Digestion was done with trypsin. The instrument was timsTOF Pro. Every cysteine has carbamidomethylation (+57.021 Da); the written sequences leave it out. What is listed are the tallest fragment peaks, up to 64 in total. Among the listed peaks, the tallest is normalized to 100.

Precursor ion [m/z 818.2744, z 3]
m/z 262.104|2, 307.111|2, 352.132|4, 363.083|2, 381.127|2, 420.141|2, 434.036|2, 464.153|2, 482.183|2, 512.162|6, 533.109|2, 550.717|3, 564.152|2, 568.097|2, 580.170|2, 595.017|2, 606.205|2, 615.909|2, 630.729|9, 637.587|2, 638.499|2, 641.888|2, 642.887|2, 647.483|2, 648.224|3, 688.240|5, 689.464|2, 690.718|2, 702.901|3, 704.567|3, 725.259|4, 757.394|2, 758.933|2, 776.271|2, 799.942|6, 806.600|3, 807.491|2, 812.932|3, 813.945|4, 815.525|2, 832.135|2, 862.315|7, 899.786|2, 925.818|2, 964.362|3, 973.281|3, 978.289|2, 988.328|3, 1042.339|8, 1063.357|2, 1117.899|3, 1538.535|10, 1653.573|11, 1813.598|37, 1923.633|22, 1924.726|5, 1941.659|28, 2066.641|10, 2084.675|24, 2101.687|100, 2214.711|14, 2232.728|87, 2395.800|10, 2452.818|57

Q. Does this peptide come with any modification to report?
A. Negative.

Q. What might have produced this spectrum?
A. {"GYMCQCDYDCHTHEECCK": "99%"}

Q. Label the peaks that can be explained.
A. 352.132 = b3, 482.183 = y7^2, 512.162 = b4, 550.717 = y8^2, 564.152 = internal CQCD, 580.170 = internal MCQC, 630.729 = y9^2, 688.240 = y10^2, 725.259 = y5, 862.315 = y6, 1042.339 = y15-H2O^2, 1538.535 = y11, 1653.573 = y12, 1813.598 = y13, 1923.633 = y14-H2O, 1941.659 = y14, 2084.675 = y15-NH3, 2101.687 = y15, 2214.711 = y16-H2O, 2232.728 = y16, 2395.800 = y17, 2452.818 = p

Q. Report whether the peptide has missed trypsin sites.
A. None.